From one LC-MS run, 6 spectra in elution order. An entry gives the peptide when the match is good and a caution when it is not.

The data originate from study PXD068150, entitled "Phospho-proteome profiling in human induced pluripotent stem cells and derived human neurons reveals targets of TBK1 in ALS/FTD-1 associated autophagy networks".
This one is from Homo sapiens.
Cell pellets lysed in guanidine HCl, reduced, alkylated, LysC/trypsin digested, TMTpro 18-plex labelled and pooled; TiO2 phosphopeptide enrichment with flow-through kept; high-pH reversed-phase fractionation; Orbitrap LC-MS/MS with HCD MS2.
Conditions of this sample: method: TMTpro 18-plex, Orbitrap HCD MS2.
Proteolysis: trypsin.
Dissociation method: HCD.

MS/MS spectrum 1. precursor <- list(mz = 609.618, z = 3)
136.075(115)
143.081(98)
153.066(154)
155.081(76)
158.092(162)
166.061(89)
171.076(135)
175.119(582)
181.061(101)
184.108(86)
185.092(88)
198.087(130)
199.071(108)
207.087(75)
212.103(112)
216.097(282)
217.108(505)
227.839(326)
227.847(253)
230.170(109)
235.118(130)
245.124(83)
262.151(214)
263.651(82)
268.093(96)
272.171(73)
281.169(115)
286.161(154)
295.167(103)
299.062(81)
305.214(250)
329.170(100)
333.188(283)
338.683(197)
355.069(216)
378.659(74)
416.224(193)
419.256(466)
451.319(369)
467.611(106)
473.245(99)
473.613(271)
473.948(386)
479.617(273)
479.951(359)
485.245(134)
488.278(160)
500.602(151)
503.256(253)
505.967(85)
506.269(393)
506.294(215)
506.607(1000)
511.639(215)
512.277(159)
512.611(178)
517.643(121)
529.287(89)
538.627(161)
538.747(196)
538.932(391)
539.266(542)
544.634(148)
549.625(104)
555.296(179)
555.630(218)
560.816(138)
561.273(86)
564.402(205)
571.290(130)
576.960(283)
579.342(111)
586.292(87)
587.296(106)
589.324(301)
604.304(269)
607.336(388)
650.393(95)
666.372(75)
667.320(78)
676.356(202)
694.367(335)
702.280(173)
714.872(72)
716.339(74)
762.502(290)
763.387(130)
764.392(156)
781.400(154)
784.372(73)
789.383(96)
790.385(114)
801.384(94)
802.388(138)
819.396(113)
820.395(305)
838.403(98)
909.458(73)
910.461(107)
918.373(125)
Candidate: [+304.2071]-NSTSSQSQTST[+79.9663]ASR isolated at M+1, 0.80; or [+304.2071]-NSTSSQSQTS[+79.9663]TASR isolated at M+1, 0.05
The peaks do not settle the modification site.
Taxon: Homo sapiens
Neutral mass: 1825.832 Da (M+1 peak)
Peak annotations (best match):
y(1)-NH3: 158.09
y(1): 175.12
y(2)-NH3: 245.12
y(2): 262.15
intact tag: 305.21
y(3): 333.19
y(4)-H3PO4: 416.22
b(1): 419.26
b(2)-H2O: 488.28
y(5)-H3PO4: 503.26
b(2): 506.29
a(3): 579.34
b(3)-H2O: 589.32
y(6)-H3PO4: 604.30
b(3): 607.34
a(4): 666.37
b(4)-H2O: 676.36
b(4): 694.37
y(6): 702.28
b(5)-H2O: 763.39
b(5)-H2O iso1: 764.39
b(5): 781.40
y(8)-H3PO4: 819.40
y(8)-H3PO4 iso1: 820.40
b(6): 909.46
b(6) iso1: 910.46

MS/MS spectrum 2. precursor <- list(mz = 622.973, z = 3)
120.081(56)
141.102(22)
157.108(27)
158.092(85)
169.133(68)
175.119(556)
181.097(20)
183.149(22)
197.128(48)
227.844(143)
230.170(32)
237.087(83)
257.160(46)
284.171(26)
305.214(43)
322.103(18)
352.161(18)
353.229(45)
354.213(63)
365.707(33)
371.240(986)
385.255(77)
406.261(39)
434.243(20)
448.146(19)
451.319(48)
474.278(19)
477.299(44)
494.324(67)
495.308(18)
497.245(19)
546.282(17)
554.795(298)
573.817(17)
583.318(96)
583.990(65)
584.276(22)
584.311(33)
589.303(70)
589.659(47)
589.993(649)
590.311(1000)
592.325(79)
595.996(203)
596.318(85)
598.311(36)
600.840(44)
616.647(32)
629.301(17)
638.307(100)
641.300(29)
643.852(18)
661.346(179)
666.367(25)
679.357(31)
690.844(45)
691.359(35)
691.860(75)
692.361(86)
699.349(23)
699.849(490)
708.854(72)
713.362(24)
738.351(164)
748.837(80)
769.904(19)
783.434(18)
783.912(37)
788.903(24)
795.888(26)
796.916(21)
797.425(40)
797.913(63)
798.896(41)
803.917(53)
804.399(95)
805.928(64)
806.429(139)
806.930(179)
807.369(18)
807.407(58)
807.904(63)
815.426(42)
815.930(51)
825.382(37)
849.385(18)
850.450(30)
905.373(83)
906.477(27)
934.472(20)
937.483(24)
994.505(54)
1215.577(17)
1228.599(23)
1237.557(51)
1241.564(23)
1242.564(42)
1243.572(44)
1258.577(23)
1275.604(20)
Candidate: [+304.2071]-TAN[+0.9840]S[+79.9663]PGSGARPDPVR, 0.90
Calculated mass: 1865.8957 Da
Taxon: Homo sapiens
Neutral mass: 1865.897 Da
Peak annotations:
y(1)-H2O: 157.11
y(1)-NH3: 158.09
internal PV-CO: 169.13
y(1): 175.12
internal PV: 197.13
y(2)-NH3: 257.16
intact tag: 305.21
y(3)-H2O: 353.23
y(3)-NH3: 354.21
y(3): 371.24
b(1): 406.26
y(8)++: 434.24
b(2): 477.30
y(11)-NH3++: 546.28
y(11)++: 554.80
y(5): 583.32
y(12)-H3PO4++: 589.30
precursor-H3PO4+++: 590.31
b(3): 592.33
b(4)-H3PO4: 661.35
b(12)-H3PO4++: 699.85
b(12)++: 748.84
b(14)-H3PO4++: 797.91
b(6)-H3PO4: 815.43
y(8)-NH3: 850.45
y(9)-NH3: 937.48
y(10)-NH3: 994.51

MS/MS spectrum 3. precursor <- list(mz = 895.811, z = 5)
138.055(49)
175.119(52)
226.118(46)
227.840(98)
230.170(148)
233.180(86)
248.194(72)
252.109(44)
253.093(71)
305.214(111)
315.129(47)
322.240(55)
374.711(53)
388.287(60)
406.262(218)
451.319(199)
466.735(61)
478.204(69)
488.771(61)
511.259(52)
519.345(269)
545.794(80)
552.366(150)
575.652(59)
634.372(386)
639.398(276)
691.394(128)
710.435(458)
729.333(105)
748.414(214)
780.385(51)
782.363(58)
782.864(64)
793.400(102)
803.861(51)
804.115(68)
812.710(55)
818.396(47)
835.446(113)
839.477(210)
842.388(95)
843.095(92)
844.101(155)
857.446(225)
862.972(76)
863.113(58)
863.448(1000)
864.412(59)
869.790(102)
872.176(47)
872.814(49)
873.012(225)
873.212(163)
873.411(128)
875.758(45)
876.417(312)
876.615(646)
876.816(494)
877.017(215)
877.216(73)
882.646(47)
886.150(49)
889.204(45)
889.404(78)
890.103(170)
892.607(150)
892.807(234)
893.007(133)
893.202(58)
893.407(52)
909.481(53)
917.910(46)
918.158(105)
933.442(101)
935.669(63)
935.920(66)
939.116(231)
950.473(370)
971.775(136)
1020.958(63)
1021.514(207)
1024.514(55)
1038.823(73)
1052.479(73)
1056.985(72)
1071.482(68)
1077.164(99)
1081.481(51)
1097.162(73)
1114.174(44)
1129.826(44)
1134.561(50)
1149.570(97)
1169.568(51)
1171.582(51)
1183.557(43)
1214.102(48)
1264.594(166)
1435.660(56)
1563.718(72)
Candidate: [+304.2071]-TLN[+0.9840]GGSDAQDGNQPQHNGES[+79.9663]NEDSK[+304.2071]DNHEASTK[+304.2071], 0.90
Calculated mass: 4474.0364 Da
Taxon: Homo sapiens
Neutral mass: 4474.019 Da
Peak annotations:
intact tag: 305.21
internal DAQ: 315.13
b(1): 406.26
y(1): 451.32
y(6)++: 488.77
b(2): 519.35
y(7)++: 545.79
y(2): 552.37
y(10)+++: 575.65
b(3): 634.37
y(3): 639.40
b(4): 691.39
y(4): 710.44
b(5): 748.41
y(16)+++: 812.71
b(6): 835.45
y(5): 839.48
y(10)++: 862.97
b(7)-NH3: 933.44
b(7): 950.47
b(8): 1021.51
b(9): 1149.57
y(16)-H3PO4++: 1169.57
b(10): 1264.59
b(12): 1435.66
b(13): 1563.72

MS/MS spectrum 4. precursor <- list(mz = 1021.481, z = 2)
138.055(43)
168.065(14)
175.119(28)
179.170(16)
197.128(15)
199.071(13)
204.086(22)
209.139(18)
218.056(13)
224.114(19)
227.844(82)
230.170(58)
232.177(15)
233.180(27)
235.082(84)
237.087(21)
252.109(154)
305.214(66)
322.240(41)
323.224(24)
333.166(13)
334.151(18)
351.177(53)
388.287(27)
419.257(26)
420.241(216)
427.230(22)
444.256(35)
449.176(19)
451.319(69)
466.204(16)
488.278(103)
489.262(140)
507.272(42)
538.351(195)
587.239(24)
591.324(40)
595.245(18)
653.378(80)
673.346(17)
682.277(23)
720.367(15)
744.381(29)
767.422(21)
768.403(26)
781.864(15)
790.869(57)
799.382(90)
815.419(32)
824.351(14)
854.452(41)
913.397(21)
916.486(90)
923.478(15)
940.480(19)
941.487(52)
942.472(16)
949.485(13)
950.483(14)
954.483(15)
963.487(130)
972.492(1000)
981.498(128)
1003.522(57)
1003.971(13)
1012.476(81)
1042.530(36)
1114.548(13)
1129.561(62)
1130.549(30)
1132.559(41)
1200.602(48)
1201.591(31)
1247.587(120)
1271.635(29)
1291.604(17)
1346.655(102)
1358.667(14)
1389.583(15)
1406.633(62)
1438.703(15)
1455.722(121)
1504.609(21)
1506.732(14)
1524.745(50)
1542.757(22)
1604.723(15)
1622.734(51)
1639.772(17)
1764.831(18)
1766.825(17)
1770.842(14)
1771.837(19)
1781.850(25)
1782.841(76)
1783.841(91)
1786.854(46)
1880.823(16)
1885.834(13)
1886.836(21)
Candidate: [+304.2071]-N[+0.9840]S[+79.9663]PSAASTSSNDSK[+304.2071], 0.90
Calculated mass: 2040.9498 Da
Taxon: Homo sapiens
Neutral mass: 2040.947 Da
Peak annotations:
intact tag: 305.21
b(1): 420.24
y(1): 451.32
b(2)-H3PO4: 489.26
y(2): 538.35
b(2): 587.24
y(3): 653.38
b(4)-H3PO4: 673.35
b(5)-H3PO4: 744.38
y(4): 767.42
b(6)-H3PO4: 815.42
b(5)-H2O: 824.35
y(5): 854.45
b(6): 913.40
y(6)-H2O: 923.48
y(6): 941.49
precursor-H3PO4++: 972.49
precursor-H2O++: 1012.48
y(7): 1042.53
y(8): 1129.56
y(9): 1200.60
y(10): 1271.64
b(11)-H3PO4: 1291.60
y(11): 1358.67
b(11): 1389.58
b(12)-H3PO4: 1406.63
y(12)-NH3: 1438.70
y(12): 1455.72
b(12): 1504.61
y(13)-H3PO4: 1524.75
y(13)-H2O: 1604.72
y(13): 1622.73

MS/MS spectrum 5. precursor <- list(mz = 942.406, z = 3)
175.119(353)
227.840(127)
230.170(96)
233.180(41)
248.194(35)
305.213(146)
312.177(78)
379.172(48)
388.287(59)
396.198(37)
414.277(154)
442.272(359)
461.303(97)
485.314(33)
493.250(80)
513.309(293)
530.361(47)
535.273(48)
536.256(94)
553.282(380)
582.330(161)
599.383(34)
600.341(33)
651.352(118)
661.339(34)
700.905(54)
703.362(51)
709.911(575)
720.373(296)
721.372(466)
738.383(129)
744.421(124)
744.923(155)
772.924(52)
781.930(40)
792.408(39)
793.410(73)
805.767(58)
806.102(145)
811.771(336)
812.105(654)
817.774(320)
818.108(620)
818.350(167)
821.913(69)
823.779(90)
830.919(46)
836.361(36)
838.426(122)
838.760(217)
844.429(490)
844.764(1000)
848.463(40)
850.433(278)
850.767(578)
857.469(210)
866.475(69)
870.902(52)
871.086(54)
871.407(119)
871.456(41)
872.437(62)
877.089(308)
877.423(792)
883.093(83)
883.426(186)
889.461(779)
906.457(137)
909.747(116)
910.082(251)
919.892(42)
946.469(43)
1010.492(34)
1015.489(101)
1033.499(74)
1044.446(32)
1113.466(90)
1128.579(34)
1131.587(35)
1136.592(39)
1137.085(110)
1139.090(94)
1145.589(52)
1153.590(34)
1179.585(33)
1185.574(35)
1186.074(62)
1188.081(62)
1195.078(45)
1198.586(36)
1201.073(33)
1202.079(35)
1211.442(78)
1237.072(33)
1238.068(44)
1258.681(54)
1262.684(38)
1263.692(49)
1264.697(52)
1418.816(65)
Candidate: [+304.2071]-HAS[+79.9663]S[+79.9663]S[+79.9663]PES[+79.9663]PK[+304.2071]PAPAPGSHR, 0.95
Calculated mass: 2824.2034 Da
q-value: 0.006
Taxon: Homo sapiens
Neutral mass: 2824.196 Da
Peak annotations:
y(1): 175.12
intact tag: 305.21
y(2): 312.18
internal PGSH: 379.17
a(1): 414.28
b(1): 442.27
a(2): 485.31
b(2): 513.31
y(5)-H2O: 535.27
y(5)-NH3: 536.26
y(5): 553.28
b(3)-H3PO4: 582.33
y(11)-H2O++: 700.91
y(7)-H2O: 703.36
y(11)++: 709.91
y(7): 721.37
y(12)-H3PO4++: 744.42
y(12)-H3PO4++ iso1: 744.92
y(8): 792.41
y(12)++: 793.41
y(14)-H3PO4++: 857.47
y(9)-H2O: 871.46
y(9)-NH3: 872.44
y(9): 889.46
y(14)++: 906.46
precursor-H3PO4+++: 909.75
precursor-H3PO4+++ iso1: 910.08
b(10)-H3PO4++: 919.89
y(11): 1418.82

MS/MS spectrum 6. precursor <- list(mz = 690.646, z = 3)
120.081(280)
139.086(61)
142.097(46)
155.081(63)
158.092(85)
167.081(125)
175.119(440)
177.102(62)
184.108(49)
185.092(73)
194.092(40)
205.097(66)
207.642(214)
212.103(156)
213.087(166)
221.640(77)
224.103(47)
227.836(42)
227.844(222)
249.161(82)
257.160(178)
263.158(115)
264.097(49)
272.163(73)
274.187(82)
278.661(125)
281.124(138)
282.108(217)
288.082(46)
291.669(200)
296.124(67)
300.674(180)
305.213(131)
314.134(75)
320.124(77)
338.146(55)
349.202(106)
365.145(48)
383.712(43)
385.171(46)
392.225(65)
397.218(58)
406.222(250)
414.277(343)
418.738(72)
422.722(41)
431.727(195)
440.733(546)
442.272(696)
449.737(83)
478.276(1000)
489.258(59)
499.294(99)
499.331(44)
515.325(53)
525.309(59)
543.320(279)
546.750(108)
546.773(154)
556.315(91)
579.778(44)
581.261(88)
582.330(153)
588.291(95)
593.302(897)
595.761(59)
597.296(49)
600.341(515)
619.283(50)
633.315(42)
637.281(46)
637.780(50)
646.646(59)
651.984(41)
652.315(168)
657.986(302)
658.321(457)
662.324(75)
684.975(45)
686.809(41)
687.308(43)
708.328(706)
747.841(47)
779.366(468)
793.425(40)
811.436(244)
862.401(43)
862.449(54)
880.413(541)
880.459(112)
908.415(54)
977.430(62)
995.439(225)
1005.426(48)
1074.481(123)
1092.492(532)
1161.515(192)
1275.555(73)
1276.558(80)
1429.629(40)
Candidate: [+304.2071]-HTGPNSPDT[+79.9663]AN[+0.9840]DGFVR, 0.90
Calculated mass: 2068.9176 Da
Neutral mass: 2068.916 Da
Peak annotations:
F immonium: 120.08
internal GP: 155.08
y(1)-NH3: 158.09
internal SP-H2O: 167.08
y(1): 175.12
internal GF-CO: 177.10
internal PN-CO: 184.11
internal SP: 185.09
internal GF: 205.10
internal PN: 212.10
internal PD: 213.09
b(1)++: 221.64
y(2)-NH3: 257.16
b(2)-H2O++: 263.16
b(2)++: 272.16
y(2): 274.19
internal N[+0.9840]DG: 288.08
b(3)-H2O++: 291.67
b(3)++: 300.67
intact tag: 305.21
internal DGF: 320.12
b(4)++: 349.20
b(5)-H2O++: 397.22
b(5)++: 406.22
a(1): 414.28
b(6)-H2O++: 440.73
b(1): 442.27
b(6)++: 449.74
y(4): 478.28
b(7)-H2O++: 489.26
a(2): 515.33
b(2)-H2O: 525.31
b(2): 543.32
b(8)-H2O++: 546.77
y(11)-H3PO4++: 581.26
b(3)-H2O: 582.33
y(5): 593.30
b(9)-H3PO4++: 597.30
b(3): 600.34
b(9)-H2O++: 637.28
b(9)-H2O++ iso1: 637.78
precursor-H3PO4+++: 657.99
precursor-H3PO4+++ iso1: 658.32
precursor-NH3+++: 684.98
y(13)-H3PO4++: 686.81
y(13)-H3PO4++ iso1: 687.31
y(6): 708.33
b(12)-H3PO4++: 747.84
y(7): 779.37
b(5)-H2O: 793.43
b(5): 811.44
y(8)-H3PO4: 862.40
b(6)-H2O: 880.46
y(9)-H3PO4: 977.43
y(10)-H3PO4: 1074.48
y(11)-H3PO4: 1161.52
y(12)-H3PO4: 1275.56
y(12)-H3PO4 iso1: 1276.56
y(14)-H3PO4: 1429.63